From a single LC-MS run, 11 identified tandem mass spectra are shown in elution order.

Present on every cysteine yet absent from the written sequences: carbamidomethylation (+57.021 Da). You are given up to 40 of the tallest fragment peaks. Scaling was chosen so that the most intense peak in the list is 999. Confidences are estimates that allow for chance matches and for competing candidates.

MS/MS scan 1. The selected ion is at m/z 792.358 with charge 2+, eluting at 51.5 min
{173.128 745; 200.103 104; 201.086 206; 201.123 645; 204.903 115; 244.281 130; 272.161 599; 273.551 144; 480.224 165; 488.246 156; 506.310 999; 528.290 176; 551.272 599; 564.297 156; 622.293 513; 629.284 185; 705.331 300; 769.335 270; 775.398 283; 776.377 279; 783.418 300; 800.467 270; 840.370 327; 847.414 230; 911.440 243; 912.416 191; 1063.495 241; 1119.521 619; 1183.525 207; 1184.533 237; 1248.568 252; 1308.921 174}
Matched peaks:
173.128	a2
201.123	b2
1119.521	y13-CH4SO
272.161	b3
622.293	y6
840.370	y8
705.331	y7-CH4SO
776.377	y8-CH4SO
769.335	y7
1248.568	y14-CH4SO
1184.533	y13 isotope
847.414	y9-CH4SO
1183.525	y13
480.224	y4
200.103	internal-GAA
ID: TVAEGSGAAAM(ox)AAAM(ox)SR
Confidence in the match: good
PTMs: oxidation on M11 and oxidation on M15 | Bond coverage: 7 of 16 | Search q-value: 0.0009

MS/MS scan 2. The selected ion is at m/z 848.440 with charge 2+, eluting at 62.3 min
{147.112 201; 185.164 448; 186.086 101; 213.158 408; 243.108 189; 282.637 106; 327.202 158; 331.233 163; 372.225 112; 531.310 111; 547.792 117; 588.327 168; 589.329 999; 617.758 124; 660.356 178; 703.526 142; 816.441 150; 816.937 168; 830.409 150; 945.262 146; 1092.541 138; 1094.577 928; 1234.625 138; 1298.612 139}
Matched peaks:
1094.577	y10
185.164	a2
213.158	b2
147.112	y1
243.108	internal-NAG
660.356	y6
816.937	p-CH4SO++ isotope
331.233	y3
327.202	b3
816.441	p-CH4SO++
547.792	y10++
531.310	y5
186.086	internal-NA
ID: LVNAGM(ox)PTHVEAEALK
Confidence in the match: good
PTMs: oxidation on M6 | Bond coverage: 7 of 15 | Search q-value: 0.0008 | Organism: Bdellovibrio bacteriovorus

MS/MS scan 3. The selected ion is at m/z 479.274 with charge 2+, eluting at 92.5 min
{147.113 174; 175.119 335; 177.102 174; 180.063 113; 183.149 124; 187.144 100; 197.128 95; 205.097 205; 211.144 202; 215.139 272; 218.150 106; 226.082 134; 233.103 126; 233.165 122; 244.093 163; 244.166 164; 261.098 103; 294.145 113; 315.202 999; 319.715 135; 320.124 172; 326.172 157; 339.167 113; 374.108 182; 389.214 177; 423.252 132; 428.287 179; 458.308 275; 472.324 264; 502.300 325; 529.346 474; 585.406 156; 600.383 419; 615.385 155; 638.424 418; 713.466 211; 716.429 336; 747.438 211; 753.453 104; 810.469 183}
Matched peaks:
315.202	y3
638.424	y6
205.097	b2
810.469	y8
428.287	y4
177.102	a2
147.113	y1
320.124	b3
326.172	internal-DPL
319.715	y6++
218.150	y2
753.453	y7
ID: FGDPLLPAK
Confidence in the match: firm
PTMs: none | Bond coverage: 7 of 8 | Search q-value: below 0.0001 | Organism: Bdellovibrio bacteriovorus

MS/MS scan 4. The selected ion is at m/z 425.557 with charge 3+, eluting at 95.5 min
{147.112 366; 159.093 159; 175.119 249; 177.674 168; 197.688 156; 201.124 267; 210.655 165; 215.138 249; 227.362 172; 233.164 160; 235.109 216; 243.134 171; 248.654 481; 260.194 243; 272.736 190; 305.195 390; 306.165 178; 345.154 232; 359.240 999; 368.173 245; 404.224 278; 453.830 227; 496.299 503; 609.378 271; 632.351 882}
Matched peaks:
359.240	y3
496.299	y4
248.654	y4++
305.195	y5++
404.224	p-CH4SO+++
609.378	y5
175.119	y1
ID: M(ox)EIFEIHLAR
Confidence in the match: good
PTMs: oxidation on M1 | Bond coverage: 4 of 9 | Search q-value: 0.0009

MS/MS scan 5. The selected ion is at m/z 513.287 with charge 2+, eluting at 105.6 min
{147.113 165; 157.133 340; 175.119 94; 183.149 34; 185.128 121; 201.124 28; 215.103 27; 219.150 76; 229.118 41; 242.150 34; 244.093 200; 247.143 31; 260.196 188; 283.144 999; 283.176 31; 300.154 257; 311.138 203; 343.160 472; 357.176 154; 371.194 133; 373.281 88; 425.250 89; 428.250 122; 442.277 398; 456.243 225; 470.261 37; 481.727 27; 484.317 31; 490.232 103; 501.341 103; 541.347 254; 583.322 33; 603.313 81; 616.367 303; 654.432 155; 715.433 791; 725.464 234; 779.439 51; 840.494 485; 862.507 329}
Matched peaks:
283.144	a2
715.433	y6
343.160	internal-VDQ
862.507	y7
616.367	y5
456.243	internal-VDQI
311.138	b2
244.093	internal-DQ
260.196	y2
147.113	y1
357.176	internal-DQI
501.341	y4
490.232	internal-FVDQ
373.281	y3
219.150	internal-FV-CO
470.261	internal-DQII
242.150	internal-QI
484.317	y4-NH3
247.143	internal-FV
215.103	internal-VD
ID: YFVDQIIK
Confidence in the match: firm
PTMs: none | Bond coverage: 7 of 7 | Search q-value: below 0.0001 | Organism: Bdellovibrio bacteriovorus

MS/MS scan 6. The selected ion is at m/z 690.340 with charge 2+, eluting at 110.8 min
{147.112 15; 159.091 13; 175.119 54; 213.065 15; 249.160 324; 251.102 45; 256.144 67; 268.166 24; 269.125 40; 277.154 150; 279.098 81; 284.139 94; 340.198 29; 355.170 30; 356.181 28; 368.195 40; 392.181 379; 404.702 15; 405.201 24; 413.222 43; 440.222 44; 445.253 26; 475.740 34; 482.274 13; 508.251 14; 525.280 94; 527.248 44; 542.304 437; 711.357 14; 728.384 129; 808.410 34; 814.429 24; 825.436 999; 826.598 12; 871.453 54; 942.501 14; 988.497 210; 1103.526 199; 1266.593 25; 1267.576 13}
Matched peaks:
825.436	y7
542.304	y5
392.181	b3
249.160	a2
988.497	y8
1103.526	y9
277.154	b2
728.384	y6
284.139	internal-PW
525.280	y5-NH3
279.098	internal-YD
256.144	internal-PW-CO
175.119	y1
251.102	internal-YD-CO
413.222	y7++
368.195	internal-PGNV
269.125	internal-PGN
808.410	y7-NH3
356.181	y6-NH3++
445.253	y4
1266.593	y10
711.357	y6-NH3
159.091	immonium W
ID: LYDYPWPGNVR
Confidence in the match: firm
PTMs: none | Bond coverage: 8 of 10 | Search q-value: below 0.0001

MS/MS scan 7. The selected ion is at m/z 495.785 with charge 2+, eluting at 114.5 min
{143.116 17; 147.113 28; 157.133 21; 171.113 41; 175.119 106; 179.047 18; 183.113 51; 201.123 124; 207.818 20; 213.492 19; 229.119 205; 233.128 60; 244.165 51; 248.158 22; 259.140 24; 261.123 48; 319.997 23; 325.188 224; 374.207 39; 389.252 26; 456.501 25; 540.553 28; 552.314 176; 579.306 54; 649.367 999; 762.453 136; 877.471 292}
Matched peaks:
649.367	y5
877.471	y7
325.188	y5++
229.119	b2
552.314	y4
762.453	y6
201.123	a2
175.119	y1
233.128	internal-PY-CO
261.123	internal-PY
374.207	internal-IPY
389.252	y3
259.140	y2-NH3
ID: IDIPYITR
Confidence in the match: firm
PTMs: none | Bond coverage: 6 of 7 | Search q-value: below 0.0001

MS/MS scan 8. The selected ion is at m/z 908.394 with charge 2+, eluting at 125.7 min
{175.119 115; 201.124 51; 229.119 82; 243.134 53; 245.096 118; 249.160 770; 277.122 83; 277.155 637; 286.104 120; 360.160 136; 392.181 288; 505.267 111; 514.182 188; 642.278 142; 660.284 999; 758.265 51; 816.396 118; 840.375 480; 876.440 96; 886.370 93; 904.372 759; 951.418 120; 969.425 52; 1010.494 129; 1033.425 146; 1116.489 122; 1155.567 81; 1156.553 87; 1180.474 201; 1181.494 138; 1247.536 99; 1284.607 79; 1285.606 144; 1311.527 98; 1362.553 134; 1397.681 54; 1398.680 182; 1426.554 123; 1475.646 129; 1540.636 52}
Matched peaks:
660.284	y6
249.160	a2
904.372	y8
277.155	b2
840.375	y8-CH4SO
392.181	internal-YLD
1180.474	y10
514.182	internal-PGDED
1033.425	y9
642.278	y6-H2O
360.160	internal-LDM
1362.553	y12-CH4SO
1475.646	y13-CH4SO
1426.554	y12
1116.489	y10-CH4SO
245.096	internal-PM(ox)
505.267	b4
1311.527	y11
886.370	y8-H2O
229.119	internal-LD
201.124	internal-LD-CO
ID: IYLDMFEPM(ox)PGDEDK
Confidence in the match: firm
PTMs: oxidation on M9 | Bond coverage: 7 of 14 | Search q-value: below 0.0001 | Organism: Bdellovibrio bacteriovorus

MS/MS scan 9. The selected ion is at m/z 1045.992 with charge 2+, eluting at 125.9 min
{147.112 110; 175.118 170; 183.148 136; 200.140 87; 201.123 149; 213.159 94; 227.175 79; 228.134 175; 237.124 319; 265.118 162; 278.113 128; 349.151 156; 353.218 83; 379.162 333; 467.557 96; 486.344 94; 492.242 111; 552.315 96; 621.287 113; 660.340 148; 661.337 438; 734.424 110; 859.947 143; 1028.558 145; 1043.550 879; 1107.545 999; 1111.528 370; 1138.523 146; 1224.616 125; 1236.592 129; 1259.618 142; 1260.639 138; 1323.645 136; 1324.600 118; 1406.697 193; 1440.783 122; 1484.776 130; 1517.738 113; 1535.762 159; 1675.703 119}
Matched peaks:
1107.545	y9
1043.550	y9-CH4SO
379.162	b3
237.124	a2
1406.697	y12-CH4SO
175.118	y1
265.118	b2
1259.618	y11-CH4SO
1323.645	y11
1236.592	y10
621.287	b5
492.242	b4
734.424	y6-CH4SO
ID: TYNLEFSEPPDLYM(ox)ISR
Confidence in the match: firm
PTMs: oxidation on M14 | Bond coverage: 8 of 16 | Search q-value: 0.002 | Organism: Bdellovibrio bacteriovorus

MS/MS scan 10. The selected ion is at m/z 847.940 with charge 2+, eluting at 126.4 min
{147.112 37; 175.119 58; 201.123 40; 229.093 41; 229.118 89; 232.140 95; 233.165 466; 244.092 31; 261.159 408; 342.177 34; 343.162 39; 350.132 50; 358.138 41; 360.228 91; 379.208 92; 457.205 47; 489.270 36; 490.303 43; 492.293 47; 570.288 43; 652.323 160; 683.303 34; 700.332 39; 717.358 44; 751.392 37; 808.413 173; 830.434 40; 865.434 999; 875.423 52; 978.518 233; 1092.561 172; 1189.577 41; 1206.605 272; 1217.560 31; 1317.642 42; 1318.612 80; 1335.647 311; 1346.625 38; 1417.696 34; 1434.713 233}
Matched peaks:
865.434	y8
233.165	a2
261.159	b2
1335.647	y12
1206.605	y11
978.518	y9
1434.713	y13
808.413	y7
1092.561	y10
652.323	y5
232.140	y2
379.208	y3
360.228	b3
229.118	internal-VE
1318.612	y12-NH3
175.119	y1
457.205	internal-VENN
492.293	y4
717.358	b6
1317.642	y12-H2O
1189.577	y11-NH3
229.093	internal-NN
358.138	internal-ENN
201.123	internal-VE-CO
830.434	b7
343.162	internal-VEN
700.332	b6-NH3
751.392	y6
489.270	b4
1417.696	y13-NH3
342.177	internal-NNI
244.092	internal-EN
ID: FIVENNIGGVCLFGR
Confidence in the match: firm
PTMs: only the fixed ones | Bond coverage: 13 of 14 | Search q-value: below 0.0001

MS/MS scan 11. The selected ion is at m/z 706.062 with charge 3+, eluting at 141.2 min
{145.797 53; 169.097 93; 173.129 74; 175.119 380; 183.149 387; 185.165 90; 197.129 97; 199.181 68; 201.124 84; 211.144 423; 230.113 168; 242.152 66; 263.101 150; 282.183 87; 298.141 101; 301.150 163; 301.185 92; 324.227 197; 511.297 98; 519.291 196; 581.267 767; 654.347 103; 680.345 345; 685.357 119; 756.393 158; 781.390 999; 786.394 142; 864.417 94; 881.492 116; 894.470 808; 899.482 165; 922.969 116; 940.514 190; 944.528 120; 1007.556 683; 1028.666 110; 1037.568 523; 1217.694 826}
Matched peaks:
781.390	y6
1217.694	y10
894.470	y7
581.267	y4
1007.556	y8
211.144	internal-IP
183.149	internal-IP-CO
175.119	y1
680.345	y5
324.227	internal-IIP
230.113	b2
899.482	b9
301.150	b3
786.394	b8
201.124	internal-SI
173.129	internal-SI-CO
242.152	internal-ALG
ID: TQALGDSIIPIIITVYQDR
Confidence in the match: firm
PTMs: none | Bond coverage: 10 of 18 | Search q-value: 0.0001 | Organism: Bdellovibrio bacteriovorus
Apparently also in the isolation window: FDLPAIADYFLK (2+, m/z 706.88): b2 263.101, y5 685.357, y6 756.393, y8 940.514, y9 1037.568

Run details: The peptides result from digestion with trypsin. Note that fragmentation was by HCD.